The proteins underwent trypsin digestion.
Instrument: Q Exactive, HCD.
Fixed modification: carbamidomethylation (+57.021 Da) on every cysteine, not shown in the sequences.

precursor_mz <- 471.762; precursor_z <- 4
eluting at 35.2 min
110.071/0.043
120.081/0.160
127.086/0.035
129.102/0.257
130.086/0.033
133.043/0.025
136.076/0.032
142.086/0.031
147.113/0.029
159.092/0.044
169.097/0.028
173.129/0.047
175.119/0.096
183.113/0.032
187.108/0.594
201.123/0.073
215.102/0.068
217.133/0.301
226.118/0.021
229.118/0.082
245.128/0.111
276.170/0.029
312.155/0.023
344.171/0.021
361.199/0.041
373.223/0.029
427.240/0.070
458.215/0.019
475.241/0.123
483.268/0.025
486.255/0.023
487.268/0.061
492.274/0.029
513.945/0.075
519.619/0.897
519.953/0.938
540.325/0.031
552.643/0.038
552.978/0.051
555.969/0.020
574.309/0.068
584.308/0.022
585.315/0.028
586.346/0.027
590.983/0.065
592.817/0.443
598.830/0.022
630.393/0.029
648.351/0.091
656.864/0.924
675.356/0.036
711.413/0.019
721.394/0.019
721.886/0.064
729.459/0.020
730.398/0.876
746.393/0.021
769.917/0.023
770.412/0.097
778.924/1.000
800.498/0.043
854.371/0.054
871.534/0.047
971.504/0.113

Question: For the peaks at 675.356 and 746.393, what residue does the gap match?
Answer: For a gap of 71.037, the match is alanine (A), with residue mass 71.037.

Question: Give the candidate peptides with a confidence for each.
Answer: IDVPFKGRPQATVNWR (prob. 0.99)

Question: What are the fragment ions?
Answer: 120.08 is imm(F), 159.09 is imm(W), 175.12 is y1, 187.11 is internal DV-CO, 201.12 is a2, 215.10 is internal DV, 217.13 is internal PF-CO, 226.12 is internal PQ, 229.12 is b2, 245.13 is internal PF, 276.17 is internal FK, 312.16 is internal DVP, 344.17 is y2-NH3, 361.20 is y2, 373.22 is internal PFK, 458.22 is y3-NH3, 475.24 is y3, 486.26 is y8 2+, 487.27 is y12 3+, 519.62 is y13 3+, 519.95 is y13 3+ 13C, 552.64 is y14 3+, 552.98 is y14 3+ 13C, 574.31 is y4, 584.31 is y10-NH3 2+, 586.35 is internal PFKGR, 590.98 is y15 3+, 592.82 is y10 2+, 648.35 is y11-NH3 2+, 656.86 is y11 2+, 675.36 is y5, 721.39 is y12-H2O 2+, 721.89 is y12-NH3 2+, 730.40 is y12 2+, 746.39 is y6, 769.92 is y13-H2O 2+, 770.41 is y13-NH3 2+, 778.92 is y13 2+, 971.50 is y8

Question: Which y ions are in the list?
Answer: y1, y2, y3, y4, y5, y6, y8, y10, y11, y12, y13, y14 and y15.

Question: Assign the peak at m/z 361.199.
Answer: m/z 361.199 is y2: the last 2 residues (WR), charge 1+.

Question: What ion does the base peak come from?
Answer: The ion at m/z 778.924 is y13 2+, corresponding to the last 13 residues (PFKGRPQATVNWR), charge 2+.